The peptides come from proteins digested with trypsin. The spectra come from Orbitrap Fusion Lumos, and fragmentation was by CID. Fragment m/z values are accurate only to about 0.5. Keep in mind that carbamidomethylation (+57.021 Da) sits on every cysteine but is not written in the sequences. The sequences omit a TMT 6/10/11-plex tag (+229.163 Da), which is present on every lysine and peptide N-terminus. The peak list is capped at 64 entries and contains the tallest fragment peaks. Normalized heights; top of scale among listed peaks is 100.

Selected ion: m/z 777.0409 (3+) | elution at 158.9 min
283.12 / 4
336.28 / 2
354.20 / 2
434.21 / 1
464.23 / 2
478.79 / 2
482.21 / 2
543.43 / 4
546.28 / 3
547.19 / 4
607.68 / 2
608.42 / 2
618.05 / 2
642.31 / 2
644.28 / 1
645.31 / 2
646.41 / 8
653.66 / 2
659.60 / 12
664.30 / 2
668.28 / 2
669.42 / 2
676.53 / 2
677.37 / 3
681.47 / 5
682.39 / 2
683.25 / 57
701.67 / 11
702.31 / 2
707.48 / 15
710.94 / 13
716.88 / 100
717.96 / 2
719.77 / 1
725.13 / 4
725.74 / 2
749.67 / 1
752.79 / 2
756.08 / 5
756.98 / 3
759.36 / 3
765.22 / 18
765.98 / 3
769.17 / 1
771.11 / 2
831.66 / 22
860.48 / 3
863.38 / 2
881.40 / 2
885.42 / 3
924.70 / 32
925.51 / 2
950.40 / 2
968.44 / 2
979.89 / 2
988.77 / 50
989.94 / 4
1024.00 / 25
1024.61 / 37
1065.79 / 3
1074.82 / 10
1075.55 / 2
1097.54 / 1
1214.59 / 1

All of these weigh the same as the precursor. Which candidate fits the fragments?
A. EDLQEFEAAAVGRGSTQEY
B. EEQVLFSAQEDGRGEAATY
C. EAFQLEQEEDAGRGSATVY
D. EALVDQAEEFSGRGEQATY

The answer is EALVDQAEEFSGRGEQATY, option D.

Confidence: 0.99
Interpreted peaks: y_2+ 283.12, y_4-H2O+ 464.23, y_4+ 482.21, b_3+ 543.43, b_4+ 642.31, b_10++ 681.47, b_11++ 725.13, parent-H2O+++ 771.11, b_13++ 831.66, b_15++ 924.70, b_16++ 988.77, b_17++ 1024.00, b_18++ 1074.82